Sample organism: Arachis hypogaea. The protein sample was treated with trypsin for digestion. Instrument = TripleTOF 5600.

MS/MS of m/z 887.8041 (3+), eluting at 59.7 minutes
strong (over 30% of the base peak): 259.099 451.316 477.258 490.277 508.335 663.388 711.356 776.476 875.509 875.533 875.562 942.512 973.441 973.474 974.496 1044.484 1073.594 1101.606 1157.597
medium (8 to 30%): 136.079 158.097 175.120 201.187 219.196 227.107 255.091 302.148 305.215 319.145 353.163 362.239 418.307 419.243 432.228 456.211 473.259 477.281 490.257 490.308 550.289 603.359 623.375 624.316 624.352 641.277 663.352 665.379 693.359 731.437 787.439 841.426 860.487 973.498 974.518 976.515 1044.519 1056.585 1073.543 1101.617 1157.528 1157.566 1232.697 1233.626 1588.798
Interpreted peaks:
* 175.120 = y(1) +R
* 490.277 = y(4) +PAF
* 603.359 = y(5) +L
* 974.496 = y(8) +NEQ
* 1073.594 = y(9) +V
* 362.239 = b(1) +(itraq8)-G
* 477.258 = b(2) +D
* 624.316 = b(3) +F
* 711.356 = b(4) +S
* 973.441 = b(6) +FD
* 1044.484 = b(7) +A
* 1157.566 = b(8) +L
* 1588.798 = b(12)
* 473.259 = y(4)-NH3
* 693.359 = b(4)-H2O
Potential peptides:
1. (itraq8)-GDFSFDALFGNLVNEQLPAFR, probability 99%
Modified residues: an iTRAQ 8-plex tag on the N-terminus
Precursor error: +13.6 ppm
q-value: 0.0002
Neutral mass: 2660.390 Da
Residues the ladder does not order: F5-D6, F9-L12, N14-Q16, P18-F20